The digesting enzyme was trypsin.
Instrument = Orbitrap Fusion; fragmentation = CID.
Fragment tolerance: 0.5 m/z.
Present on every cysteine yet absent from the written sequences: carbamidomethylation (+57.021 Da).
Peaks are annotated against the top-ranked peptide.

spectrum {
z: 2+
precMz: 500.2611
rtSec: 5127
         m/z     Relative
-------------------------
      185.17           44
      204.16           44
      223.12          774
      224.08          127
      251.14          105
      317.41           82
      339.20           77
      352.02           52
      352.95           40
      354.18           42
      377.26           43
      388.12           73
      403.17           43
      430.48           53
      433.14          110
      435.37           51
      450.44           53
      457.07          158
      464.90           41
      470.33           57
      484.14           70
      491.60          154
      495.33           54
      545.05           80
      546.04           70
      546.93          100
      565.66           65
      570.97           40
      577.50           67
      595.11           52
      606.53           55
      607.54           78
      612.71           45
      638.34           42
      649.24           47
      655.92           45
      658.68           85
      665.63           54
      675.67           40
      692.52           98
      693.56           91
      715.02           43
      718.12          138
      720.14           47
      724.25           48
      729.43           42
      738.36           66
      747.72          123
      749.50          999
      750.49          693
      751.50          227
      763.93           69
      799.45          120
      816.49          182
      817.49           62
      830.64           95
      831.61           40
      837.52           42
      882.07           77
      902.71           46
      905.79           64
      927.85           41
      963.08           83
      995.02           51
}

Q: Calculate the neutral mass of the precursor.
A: 998.508 Da, found by subtracting 1.00728 from the m/z and multiplying the difference by 2.

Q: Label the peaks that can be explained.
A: 204.16 [y2], 223.12 [a2], 251.14 [b2], 317.41 [y3], 430.48 [y4], 457.07 [y8^2], 491.60 [precursor-H2O^2], 577.50 [y5], 692.52 [y6], 749.50 [y7]

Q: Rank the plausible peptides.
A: SYGDFLLGK
Confidence: 99%

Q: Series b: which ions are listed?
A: b2.

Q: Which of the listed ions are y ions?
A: y2, y3, y4, y5, y6, y7 and y8.

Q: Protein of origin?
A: 28S rRNA (cytosine(4447)-C(5))-methyltransferase (NOP2, P46087), residues 279 to 287.

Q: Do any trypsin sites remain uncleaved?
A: No site was missed.